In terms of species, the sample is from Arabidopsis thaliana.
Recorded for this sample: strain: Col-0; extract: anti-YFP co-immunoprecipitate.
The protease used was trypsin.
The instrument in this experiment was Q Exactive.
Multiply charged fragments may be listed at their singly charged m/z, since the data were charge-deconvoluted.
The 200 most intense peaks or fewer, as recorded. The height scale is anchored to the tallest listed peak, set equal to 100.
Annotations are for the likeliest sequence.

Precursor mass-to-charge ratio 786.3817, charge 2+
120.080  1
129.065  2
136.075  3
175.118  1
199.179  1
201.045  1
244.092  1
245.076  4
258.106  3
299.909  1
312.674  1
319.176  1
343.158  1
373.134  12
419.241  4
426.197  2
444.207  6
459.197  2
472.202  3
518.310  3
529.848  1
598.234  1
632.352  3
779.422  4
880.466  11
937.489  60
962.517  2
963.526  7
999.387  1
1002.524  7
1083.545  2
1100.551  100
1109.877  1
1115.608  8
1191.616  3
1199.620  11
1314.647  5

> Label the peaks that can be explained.
y9 (1100.551) | y8 (937.489) | b4 (373.134) | y7 (880.466) | y10 (1199.620) | a5 (444.207) | y11 (1314.647) | y6 (779.422) | y3 (419.241) | ED internal (245.076) | Imm-Y (136.075) | y4 (518.310) | y5 (632.352) | b5 (472.202) | b3 (258.106) | b2 (129.065) | y1 (175.118) | Imm-F (120.080)

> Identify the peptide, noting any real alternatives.
GAEDVYGTFNVLMR (99%)

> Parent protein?
EMB2765 (AXX17_At2g35650, A0A178VV92), residues 697 to 710; number of other genes with the same peptide: 4.